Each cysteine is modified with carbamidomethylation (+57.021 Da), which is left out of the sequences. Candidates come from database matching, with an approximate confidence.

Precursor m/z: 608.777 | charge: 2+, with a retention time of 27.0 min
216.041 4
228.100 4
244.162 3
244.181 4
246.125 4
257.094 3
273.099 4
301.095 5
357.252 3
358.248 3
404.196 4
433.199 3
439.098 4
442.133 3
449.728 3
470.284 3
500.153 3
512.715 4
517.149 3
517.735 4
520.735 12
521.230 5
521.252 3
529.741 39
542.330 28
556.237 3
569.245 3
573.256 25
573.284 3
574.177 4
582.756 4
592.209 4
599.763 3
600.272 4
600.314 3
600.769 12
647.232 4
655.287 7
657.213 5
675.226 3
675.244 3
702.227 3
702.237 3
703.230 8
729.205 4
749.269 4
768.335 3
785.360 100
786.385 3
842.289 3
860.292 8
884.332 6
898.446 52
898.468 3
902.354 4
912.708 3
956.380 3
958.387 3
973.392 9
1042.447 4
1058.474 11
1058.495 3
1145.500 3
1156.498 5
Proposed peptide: ASCLY[Phospho]GQLPK
Posterior probability: 99%
Alternatives: none in contention
Molecular formula: C50H82N13O18PS
Calculated mass: 1215.5359 Da
Matched intensity: 66%
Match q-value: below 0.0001
Protein: Glutathione S-transferase P (GSTP1, P09211)
Residues: 46-55
Residues whose order the peaks leave open: G6-Q7, P9-K10
Marked peaks:
244.16 → y2+ +PK
357.25 → y3+ +L
542.33 → y5+ +GQ
785.36 → y6+ +Y[Phospho]
898.45 → y7+ +L
449.73 → y7++
1058.47 → y8+ +C
529.74 → y8++
1145.50 → y9+ +S
573.26 → y9++
675.23 → b5+
860.29 → b7+ +GQ
973.39 → b8+ +L
768.34 → y6-NH3+
521.23 → y8-NH3++
301.10 → b3-H2O+
657.21 → b5-H2O+
842.29 → b7-H2O+
599.76 → precursor-H2O++
600.27 → precursor-NH3++
517.15 → internal-CLY[Phospho]
574.18 → internal-CLY[Phospho]G
216.04 → immonium Y(ph)

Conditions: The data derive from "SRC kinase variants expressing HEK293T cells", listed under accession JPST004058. Material from Homo sapiens was analysed. Experimental condition: strain: HEK293T; material: cell lysate; extract: TiO2 phosphopeptide enrichment. For digestion, trypsin was used.